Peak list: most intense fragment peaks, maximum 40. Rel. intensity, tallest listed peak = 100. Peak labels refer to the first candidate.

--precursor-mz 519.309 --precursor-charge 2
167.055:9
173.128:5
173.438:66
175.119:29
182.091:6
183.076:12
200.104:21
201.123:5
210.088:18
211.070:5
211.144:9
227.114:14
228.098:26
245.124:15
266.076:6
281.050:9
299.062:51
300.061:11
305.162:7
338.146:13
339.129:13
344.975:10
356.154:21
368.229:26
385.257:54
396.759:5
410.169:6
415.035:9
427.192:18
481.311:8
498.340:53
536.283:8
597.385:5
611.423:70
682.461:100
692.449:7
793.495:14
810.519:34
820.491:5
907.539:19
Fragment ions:
mz,ion
175.119,y1 +R
385.257,y3 +PL
498.340,y4 +L
611.423,y5 +I
682.461,y6 +A
810.519,y7 +Q
228.098,b2 +[Delta:H(2)C(2)]-NS
356.154,b3 +Q
427.192,b4 +A
368.229,y3-NH3
481.311,y4-NH3
793.495,y7-NH3
210.088,b2-H2O
211.070,b2-NH3
338.146,b3-H2O
339.129,b3-NH3
410.169,b4-NH3
200.104,a2
211.144,internal LP
Leading candidate: [Delta:H(2)C(2)]-NSQAILPLR - 85%
Explained intensity: 65%
Bonds covered: 6 of 8
From protein: DNA gyrase subunit B (gyrB, Q18C89)
Position in protein: 439-447
Neutral mass: 1036.603 Da

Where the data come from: In terms of species, the sample is from Clostridioides difficile 630. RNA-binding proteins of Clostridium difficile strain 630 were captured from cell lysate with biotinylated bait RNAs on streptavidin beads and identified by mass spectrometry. Sample conditions: strain: 630; material: cell lysate; extract: RNA-bait pull-down eluate (streptavidin beads). Digestion was done with trypsin. Acquisition: HCD on Orbitrap Fusion.